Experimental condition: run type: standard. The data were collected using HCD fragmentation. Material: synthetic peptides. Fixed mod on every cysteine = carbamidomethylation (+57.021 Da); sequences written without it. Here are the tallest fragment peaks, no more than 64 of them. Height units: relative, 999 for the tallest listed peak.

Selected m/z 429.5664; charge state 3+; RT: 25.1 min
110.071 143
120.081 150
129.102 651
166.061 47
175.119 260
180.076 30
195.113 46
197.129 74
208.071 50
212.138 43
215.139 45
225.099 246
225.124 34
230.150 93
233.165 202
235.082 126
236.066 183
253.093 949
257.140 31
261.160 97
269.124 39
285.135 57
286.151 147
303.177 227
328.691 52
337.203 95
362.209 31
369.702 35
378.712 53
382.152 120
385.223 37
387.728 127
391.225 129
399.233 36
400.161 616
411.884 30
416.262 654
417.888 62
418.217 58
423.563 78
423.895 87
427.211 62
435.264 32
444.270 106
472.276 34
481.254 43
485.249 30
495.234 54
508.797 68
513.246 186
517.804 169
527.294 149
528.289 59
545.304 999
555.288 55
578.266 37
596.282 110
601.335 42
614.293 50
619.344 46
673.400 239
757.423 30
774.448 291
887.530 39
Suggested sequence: DHFLTKELQR (confidence 99%)
Calculated mass: 1285.6779 Da
Observed mass: 1285.677 Da
What each peak is:
  110.071 imm. H
  120.081 imm. F
  175.119 y1
  197.129 internal-LT-18
  212.138 internal-TK-18
  215.139 internal-LT
  225.099 a2
  230.150 internal-TK
  233.165 internal-FL-28
  235.082 b2-18
  253.093 b2
  257.140 internal-HF-28
  261.160 internal-FL
  285.135 internal-HF
  286.151 y2-17
  303.177 y2
  328.691 y5-17(2+)
  337.203 y5(2+)
  362.209 internal-FLT
  382.152 b3-18
  387.728 y6(2+)
  391.225 y9(3+)
  399.233 y3-17
  400.161 b3
  416.262 y3
  423.563 precursor-18(3+)
  423.895 precursor-17(3+)
  427.211 b7-18(2+)
  435.264 y7-18(2+)
  444.270 y7(2+)
  472.276 internal-LTKE
  485.249 a4
  495.234 b4-18
  508.797 y8-18(2+)
  513.246 b4
  517.804 y8(2+)
  527.294 y4-18
  545.304 y4
  596.282 b5-18
  614.293 b5
  673.400 y5
  757.423 y6-17
  774.448 y6
  887.530 y7